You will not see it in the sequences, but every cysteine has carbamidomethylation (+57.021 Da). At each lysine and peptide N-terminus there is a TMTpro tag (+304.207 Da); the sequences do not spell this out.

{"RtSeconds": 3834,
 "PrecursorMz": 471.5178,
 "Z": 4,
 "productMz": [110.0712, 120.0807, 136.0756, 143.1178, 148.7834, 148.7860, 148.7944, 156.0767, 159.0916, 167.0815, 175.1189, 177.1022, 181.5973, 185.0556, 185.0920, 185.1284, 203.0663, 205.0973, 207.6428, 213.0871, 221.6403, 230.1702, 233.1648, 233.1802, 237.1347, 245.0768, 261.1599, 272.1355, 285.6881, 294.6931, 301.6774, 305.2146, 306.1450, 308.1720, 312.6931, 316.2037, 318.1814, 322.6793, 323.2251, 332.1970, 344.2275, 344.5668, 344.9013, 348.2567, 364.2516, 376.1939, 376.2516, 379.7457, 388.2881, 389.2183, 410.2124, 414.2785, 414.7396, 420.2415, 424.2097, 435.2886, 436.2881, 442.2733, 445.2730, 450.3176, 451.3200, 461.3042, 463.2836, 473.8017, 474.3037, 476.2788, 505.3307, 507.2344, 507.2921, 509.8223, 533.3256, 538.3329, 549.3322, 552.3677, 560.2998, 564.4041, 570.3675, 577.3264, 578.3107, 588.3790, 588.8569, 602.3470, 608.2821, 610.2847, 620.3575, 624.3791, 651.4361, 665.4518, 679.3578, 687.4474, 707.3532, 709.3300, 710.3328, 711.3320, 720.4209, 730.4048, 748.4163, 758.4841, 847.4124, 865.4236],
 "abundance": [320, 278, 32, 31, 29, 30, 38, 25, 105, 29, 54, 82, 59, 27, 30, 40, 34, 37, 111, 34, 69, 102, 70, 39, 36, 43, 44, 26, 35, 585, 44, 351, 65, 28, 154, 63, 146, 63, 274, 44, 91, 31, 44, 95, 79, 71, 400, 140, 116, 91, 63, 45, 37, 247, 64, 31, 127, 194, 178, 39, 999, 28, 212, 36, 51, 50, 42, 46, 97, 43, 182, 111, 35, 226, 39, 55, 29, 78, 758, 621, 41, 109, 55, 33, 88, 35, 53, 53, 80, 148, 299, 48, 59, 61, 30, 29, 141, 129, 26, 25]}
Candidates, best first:
  ASDETGFIAVHK - very high, 99%
Modifications: only the fixed ones; Formula: C72[13C]14H137N17[15N]4O25; Monoisotopic mass: 1882.0446 Da; Precursor error: -1.3 ppm; Explained intensity: 62%; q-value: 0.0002; Source protein: Bifunctional epoxide hydrolase 2 (Ephx2, P34914); Protein positions: 409-420; Precursor neutral mass: 1882.042 Da
Fragment assignments:
110.0712 → imm(H)
120.0807 → imm(F)
177.1022 → int GF-CO
185.0556 → int SD-H2O
185.1284 → int IA
203.0663 → int SD
205.0973 → int GF
233.1648 → int FI-CO
237.1347 → int VH
245.0768 → int DE
261.1599 → int FI
294.6931 → y2++
305.2146 → intact tag
306.1450 → int TGF
308.1720 → int AVH
318.1814 → int GFI
332.1970 → int FIA
344.2275 → y3++
348.2567 → a1
376.2516 → b1
379.7457 → y4++
389.2183 → int GFIA
435.2886 → a2
436.2881 → y5++
445.2730 → b2-H2O
451.3200 → y1
463.2836 → b2
509.8223 → y6++
538.3329 → y7++
560.2998 → b3-H2O
570.3675 → y2-H2O
578.3107 → b3
588.3790 → y2
588.8569 → y8++
679.3578 → a4
687.4474 → y3
707.3532 → b4
758.4841 → y4
847.4124 → b6-H2O
865.4236 → b6

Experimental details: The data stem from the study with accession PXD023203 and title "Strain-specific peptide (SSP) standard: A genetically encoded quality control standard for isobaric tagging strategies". The material is from Mus musculus. Recorded for this sample: material: liver; mixed channels: liver from 8 mouse strains (129S1/SvImJ, A/J, C57BL/6J, CAST/EiJ, NOD/ShiLtJ, NZO/HlLtJ, PWK/PhJ, WSB/EiJ). The peptides come from proteins digested with trypsin. Acquisition: HCD on Orbitrap Eclipse.